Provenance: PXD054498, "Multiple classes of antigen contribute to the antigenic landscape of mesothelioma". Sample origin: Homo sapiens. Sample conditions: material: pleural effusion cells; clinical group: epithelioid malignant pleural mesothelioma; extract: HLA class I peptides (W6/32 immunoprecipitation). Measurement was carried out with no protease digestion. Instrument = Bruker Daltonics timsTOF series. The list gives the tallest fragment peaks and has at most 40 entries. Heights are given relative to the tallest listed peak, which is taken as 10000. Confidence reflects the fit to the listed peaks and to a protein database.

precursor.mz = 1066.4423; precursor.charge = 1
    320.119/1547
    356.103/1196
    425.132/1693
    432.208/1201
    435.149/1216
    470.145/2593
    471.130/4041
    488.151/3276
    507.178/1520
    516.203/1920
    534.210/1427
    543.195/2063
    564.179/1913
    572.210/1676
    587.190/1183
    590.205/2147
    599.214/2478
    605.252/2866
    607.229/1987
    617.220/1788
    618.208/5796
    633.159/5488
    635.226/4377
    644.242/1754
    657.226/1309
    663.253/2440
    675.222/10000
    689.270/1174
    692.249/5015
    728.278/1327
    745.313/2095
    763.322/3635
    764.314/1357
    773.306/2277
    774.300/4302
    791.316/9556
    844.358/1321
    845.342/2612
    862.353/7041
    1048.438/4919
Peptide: QEDDFGVAW (very strong, 99%)
Modifications: none
Chemical formula: C48H63N11O17
Theoretical neutral mass: 1065.4403 Da
Precursor mass error: -5.0 ppm
Explained intensity: 52%
Bond coverage: 4 of 8
Taxon: Homo sapiens
Measured neutral mass: 1065.435 Da
Marked peaks: 635.226 b_5 | 692.249 b_6 | 791.316 b_7 | 862.353 b_8 | 470.145 b_4-H2O | 471.130 b_4-NH3 | 617.220 b_5-H2O | 675.222 b_6-NH3 | 773.306 b_7-H2O | 607.229 a_5 | 763.322 a_7 | 1048.438 p-H2O | 320.119 int DFG | 435.149 int DDFG | 764.314 a_7 M+1